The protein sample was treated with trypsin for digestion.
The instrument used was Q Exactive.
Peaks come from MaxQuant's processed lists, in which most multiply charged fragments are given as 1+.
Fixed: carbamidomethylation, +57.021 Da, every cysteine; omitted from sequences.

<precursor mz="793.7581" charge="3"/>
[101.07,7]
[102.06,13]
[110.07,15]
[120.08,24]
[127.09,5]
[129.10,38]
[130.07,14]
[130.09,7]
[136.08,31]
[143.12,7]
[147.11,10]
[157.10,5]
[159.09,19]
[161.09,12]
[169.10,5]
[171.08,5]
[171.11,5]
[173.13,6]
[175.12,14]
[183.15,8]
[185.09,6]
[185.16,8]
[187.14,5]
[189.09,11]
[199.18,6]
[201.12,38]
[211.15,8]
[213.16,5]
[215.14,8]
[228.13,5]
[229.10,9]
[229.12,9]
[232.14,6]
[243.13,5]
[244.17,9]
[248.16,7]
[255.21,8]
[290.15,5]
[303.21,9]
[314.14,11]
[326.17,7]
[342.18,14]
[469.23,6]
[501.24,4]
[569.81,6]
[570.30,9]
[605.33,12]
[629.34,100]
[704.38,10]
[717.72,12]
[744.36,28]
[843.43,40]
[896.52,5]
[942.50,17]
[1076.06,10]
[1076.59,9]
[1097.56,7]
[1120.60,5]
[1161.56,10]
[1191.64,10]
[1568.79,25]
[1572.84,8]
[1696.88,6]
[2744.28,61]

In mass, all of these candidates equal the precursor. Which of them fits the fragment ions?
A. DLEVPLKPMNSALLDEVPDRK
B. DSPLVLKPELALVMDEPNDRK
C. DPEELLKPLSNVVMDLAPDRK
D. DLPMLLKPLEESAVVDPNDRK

DLPMLLKPLEESAVVDPNDRK, candidate D.

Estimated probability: 0.99
Annotation:
102.06 imm E
129.10 y(1)-H2O
130.09 y(1)-NH3
147.11 y(1)
201.12 a(2)
229.12 b(2)
303.21 y(2)
326.17 b(3)
342.18 internal LPM
469.23 internal PLEE
570.30 b(5)
629.34 y(5)
717.72 y(19)+++
744.36 y(6)
843.43 y(7)
942.50 y(8)
1568.79 y(14)
1696.88 y(15)